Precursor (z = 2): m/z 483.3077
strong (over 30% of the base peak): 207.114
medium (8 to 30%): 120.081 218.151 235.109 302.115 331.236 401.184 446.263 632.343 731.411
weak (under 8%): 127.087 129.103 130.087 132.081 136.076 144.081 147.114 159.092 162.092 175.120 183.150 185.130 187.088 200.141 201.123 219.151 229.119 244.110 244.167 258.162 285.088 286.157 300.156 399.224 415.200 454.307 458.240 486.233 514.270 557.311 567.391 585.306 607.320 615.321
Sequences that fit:
#1 GDLLLPLPK (90%)
Elemental formula: C46H80N10O12
Calculated mass: 964.5957 Da
Precursor error: +5.3 ppm
Share of listed intensity explained: 6%
Precursor neutral mass: 964.601 Da
Order taken from the database: G1-L4, P6-L7
Explained peaks:
- 129.10: y1-H2O
- 130.09: y1-NH3
- 147.11: y1
- 244.17: y2
- 399.22: b4
- 454.31: y4
- 567.39: y5
Probable second peptide in the scan: SFVWDLAK [z=2] - y2 218.15, b2 235.11, y3 331.24, y4 446.26, y5 632.34, y6 731.41

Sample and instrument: The sample under study is from Saccharomyces cerevisiae. Recorded for this sample: material: mitochondria; genotype: fmp40 deletion; method: Orbitrap Exploris 480, DDA positive mode. Peptides were generated by digestion with trypsin. Fragmentation = HCD.